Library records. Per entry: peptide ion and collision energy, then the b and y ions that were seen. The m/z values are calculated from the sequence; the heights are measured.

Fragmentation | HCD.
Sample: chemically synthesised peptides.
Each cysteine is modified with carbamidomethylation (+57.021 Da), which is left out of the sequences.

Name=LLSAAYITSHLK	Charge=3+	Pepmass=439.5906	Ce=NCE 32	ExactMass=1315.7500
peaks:
147.113 0.101 y1
227.175 0.225 b2
260.197 0.109 y2
293.171 0.036 y5²⁺
314.207 0.026 b3
349.713 0.026 y6²⁺
397.256 0.210 y3
431.245 0.089 y7²⁺
456.282 0.064 b5
466.764 0.061 y8²⁺
484.288 0.269 y4
502.282 0.046 y9²⁺
545.798 0.036 y10²⁺
585.336 1.000 y5
619.345 0.015 b6
698.420 0.740 y6
861.483 0.499 y7
932.520 0.337 y8
1003.557 0.074 y9
1090.589 0.058 y10
//

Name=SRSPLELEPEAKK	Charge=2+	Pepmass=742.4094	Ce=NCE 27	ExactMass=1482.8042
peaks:
147.113 0.323 y1
244.140 0.057 b2
275.208 0.195 y2
331.172 0.077 b3
346.245 0.249 y3
456.743 0.045 b8²⁺
541.309 0.044 b5
572.340 0.593 y5
605.309 0.047 b11²⁺
669.357 0.104 b12²⁺
670.352 0.183 b6
701.383 0.088 y6
783.436 0.179 b7
814.467 0.101 y7
912.479 1.000 b8
1138.574 0.472 b10
1153.646 0.070 y10
1209.611 0.553 b11
1240.678 0.045 y11
1337.706 0.256 b12
//

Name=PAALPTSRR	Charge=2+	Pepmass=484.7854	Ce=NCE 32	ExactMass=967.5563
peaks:
169.097 0.308 b2
175.119 0.410 y1
240.134 1.000 b3
308.680 0.116 y5²⁺
353.218 0.209 b4
365.222 0.076 y6²⁺
400.741 0.117 y7²⁺
418.252 0.022 y3
436.259 0.159 y8²⁺
519.300 0.024 y4
616.353 0.763 y5
729.437 0.061 y6
794.452 0.100 b8
800.474 0.120 y7
871.511 0.091 y8
//

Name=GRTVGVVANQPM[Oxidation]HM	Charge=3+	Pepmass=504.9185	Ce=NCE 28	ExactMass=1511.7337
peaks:
150.058 0.143 y1
266.106 0.132 y4²⁺
285.672 0.086 b6²⁺
287.117 0.193 y2
335.206 0.119 b7²⁺
370.724 0.087 b8²⁺
387.157 0.058 y6²⁺
427.746 0.046 b9²⁺
434.153 0.061 y3
471.267 0.146 b5
491.775 0.130 b10²⁺
531.205 0.711 y4
570.336 1.000 b6
659.264 0.042 y5
669.404 0.605 b7
740.441 0.306 b8
773.307 0.215 y6
844.344 0.192 y7
854.484 0.094 b9
943.412 0.030 y8
982.543 0.053 b10
//

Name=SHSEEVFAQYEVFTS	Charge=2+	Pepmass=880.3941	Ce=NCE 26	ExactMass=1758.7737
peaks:
106.050 0.032 y1
207.098 0.496 y2
225.098 0.159 b2
354.166 0.336 y3
441.173 0.051 b4
444.198 0.137 b8²⁺
508.228 0.131 b9²⁺
570.215 0.152 b5
589.759 0.427 b10²⁺
654.281 1.000 b11²⁺
669.284 0.549 b6
703.815 0.490 b12²⁺
777.349 0.124 b13²⁺
816.352 0.484 b7
827.873 0.226 b14²⁺
873.399 0.079 y7
887.389 0.477 b8
1015.448 0.832 b9
1178.511 0.392 b10
1307.554 0.708 b11
1406.622 0.615 b12
1553.691 0.118 b13
//

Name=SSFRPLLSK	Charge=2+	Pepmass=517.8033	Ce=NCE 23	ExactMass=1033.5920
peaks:
147.113 0.453 y1
175.071 0.072 b2
234.145 0.665 y2
344.692 0.040 b6²⁺
347.229 0.107 y3
401.235 0.046 b7²⁺
430.771 0.101 y7²⁺
444.751 0.133 b8²⁺
474.287 0.164 y8²⁺
478.241 0.171 b4
557.366 0.151 y5
688.378 0.265 b6
713.467 0.038 y6
801.462 1.000 b7
860.535 0.108 y7
888.494 0.627 b8
//

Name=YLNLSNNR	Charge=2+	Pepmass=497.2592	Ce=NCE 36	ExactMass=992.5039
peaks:
175.119 0.142 y1
277.155 0.150 b2
289.162 0.038 y2
391.198 0.074 b3
403.205 0.063 y3
490.237 0.386 y4
603.321 0.272 y5
717.364 1.000 y6
830.448 0.176 y7
//

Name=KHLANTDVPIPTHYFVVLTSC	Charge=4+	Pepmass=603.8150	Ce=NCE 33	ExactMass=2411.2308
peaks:
179.048 1.000 y1
266.081 0.555 y2
266.161 0.044 b2
282.666 0.003 b5²⁺
333.190 0.010 b6²⁺
367.128 0.080 y3
379.245 0.042 b3
390.704 0.231 b7²⁺
440.238 0.089 b8²⁺
450.282 0.021 b4
488.764 0.072 b9²⁺
529.947 0.007 b14³⁺
545.306 0.019 b10²⁺
564.325 0.022 b5
578.970 0.011 b15³⁺
665.373 0.014 b6
712.886 0.028 b13²⁺
716.393 0.004 b19³⁺
780.400 0.187 b7
794.418 0.062 b14²⁺
867.952 0.142 b15²⁺
879.468 0.126 b8
917.486 0.213 b16²⁺
967.020 0.137 b17²⁺
1023.562 0.023 b18²⁺
1089.605 0.039 b10
//

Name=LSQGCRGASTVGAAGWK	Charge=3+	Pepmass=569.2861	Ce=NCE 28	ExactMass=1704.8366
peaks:
147.113 0.043 y1
201.123 0.175 b2
329.182 0.008 b3
333.192 0.040 y2
344.692 0.025 y7²⁺
351.671 0.004 b6²⁺
380.182 0.009 b7²⁺
386.203 0.003 b4
390.214 0.065 y3
395.216 0.004 y8²⁺
415.701 0.028 b8²⁺
438.732 0.011 y9²⁺
459.217 0.021 b9²⁺
461.251 0.068 y4
509.740 0.021 b10²⁺
532.288 0.051 y5
559.275 0.010 b11²⁺
580.812 0.019 y12²⁺
587.785 0.012 b12²⁺
589.309 0.451 y6
660.828 0.062 y13²⁺
688.378 0.147 y7
689.338 0.677 y14²⁺
702.335 0.005 b6
753.368 0.750 y15²⁺
759.357 0.009 b7
780.373 0.012 b16²⁺
789.425 0.067 y8
796.884 1.000 y16²⁺
830.394 0.042 b8
876.457 0.065 y9
917.426 0.037 b9
947.495 0.005 y10
1004.516 0.016 y11
1018.473 0.044 b10
1117.542 0.005 b11
1174.563 0.005 b12
//